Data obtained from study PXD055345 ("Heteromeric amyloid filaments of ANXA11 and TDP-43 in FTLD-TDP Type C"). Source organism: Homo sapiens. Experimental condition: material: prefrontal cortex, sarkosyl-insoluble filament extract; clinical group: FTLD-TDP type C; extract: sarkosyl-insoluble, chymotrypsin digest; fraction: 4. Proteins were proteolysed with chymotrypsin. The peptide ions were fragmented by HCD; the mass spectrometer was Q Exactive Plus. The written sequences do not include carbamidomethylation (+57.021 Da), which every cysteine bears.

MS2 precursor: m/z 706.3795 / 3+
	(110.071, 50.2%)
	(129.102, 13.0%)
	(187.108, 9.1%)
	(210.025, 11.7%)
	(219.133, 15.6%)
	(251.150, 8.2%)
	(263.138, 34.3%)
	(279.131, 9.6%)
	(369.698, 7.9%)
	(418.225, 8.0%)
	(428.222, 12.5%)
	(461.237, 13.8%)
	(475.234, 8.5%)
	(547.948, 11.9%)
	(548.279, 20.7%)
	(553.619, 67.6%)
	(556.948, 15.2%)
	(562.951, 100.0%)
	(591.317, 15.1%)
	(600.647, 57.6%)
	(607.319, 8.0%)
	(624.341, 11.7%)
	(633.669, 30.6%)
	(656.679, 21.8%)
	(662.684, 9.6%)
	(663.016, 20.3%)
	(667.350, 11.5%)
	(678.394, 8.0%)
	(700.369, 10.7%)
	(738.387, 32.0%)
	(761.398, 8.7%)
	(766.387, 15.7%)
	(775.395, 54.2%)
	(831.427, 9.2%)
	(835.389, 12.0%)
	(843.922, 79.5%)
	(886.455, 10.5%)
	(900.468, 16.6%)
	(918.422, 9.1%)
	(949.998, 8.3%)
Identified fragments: 110.071 (H immonium) | 129.102 (a2) | 187.108 (internal VS) | 219.133 (y2) | 251.150 (internal HL) | 263.138 (b5 2+) | 369.698 (b8 2+) | 418.225 (b9 2+) | 428.222 (b4) | 667.350 (b7) | 700.369 (prec-H2O 3+) | 738.387 (b8) | 761.398 (y15 2+) | 766.387 (b16-H2O 2+) | 775.395 (b16 2+) | 843.922 (b17 2+) | 900.468 (b18 2+) | 949.998 (b19 2+)
Candidate sequences:
  VGRDPAAAPATGNRNTHLVSL (very high)
Modified residues: none; Calculated monoisotopic mass: 2116.1137 Da; Mass error: +1.4 ppm; Explained intensity: 45%; Backbone bonds with an ion: 10 of 20; Protein match: 2-oxoglutarate dehydrogenase-like, mitochondrial (OGDHL, Q9ULD0); Precursor neutral mass: 2116.117 Da